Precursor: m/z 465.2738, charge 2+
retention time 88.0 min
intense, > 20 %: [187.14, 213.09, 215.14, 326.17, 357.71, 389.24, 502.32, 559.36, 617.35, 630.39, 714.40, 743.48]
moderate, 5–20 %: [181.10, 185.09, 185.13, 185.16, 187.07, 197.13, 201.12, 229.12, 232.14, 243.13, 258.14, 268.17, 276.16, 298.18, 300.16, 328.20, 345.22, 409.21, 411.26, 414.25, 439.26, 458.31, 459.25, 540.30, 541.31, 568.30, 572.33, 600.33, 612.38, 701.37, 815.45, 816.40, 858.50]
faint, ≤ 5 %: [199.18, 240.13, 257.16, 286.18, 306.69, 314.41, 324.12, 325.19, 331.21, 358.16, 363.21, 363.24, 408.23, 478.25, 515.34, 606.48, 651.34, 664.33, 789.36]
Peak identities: y6 630.39; y5 559.36; y7 743.48; y4 458.31; y3 345.22; y6-H2O 612.38; b3 300.16; int IAT-H2O 268.17; b2 187.07; y3-NH3 328.20; y8 858.50; y7-H2O²⁺ 363.24; y6-H2O²⁺ 306.69; int IAT 286.18; y2-NH3 257.16
Candidate: ADIATLAVR (very strong, 98%)
PTMs: none | Elemental formula: C40H72N12O13 | Intensity explained: 24% | Bond coverage: 6 of 8 | Protein: Acyltransferase, HtrB/MsbB family (CT0211, Q8KFV9) | Protein positions: 274-282 | Order taken from the database: A7-R9
Further peaks fit a co-eluting peptide: ITPDILEK, charge 2, m/z 464.77; its peaks: b2 215.14; y2 276.16; y3 389.24; y4 502.32; b5 540.30; y5 617.35; y6 714.40; y7 815.45

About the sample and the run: Taxonomy: Chlorobaculum tepidum TLS. Recorded for this sample: material: whole cell lysate; time: 40 hours post incubation. The digesting enzyme was trypsin. MS2 fragmentation method: HCD.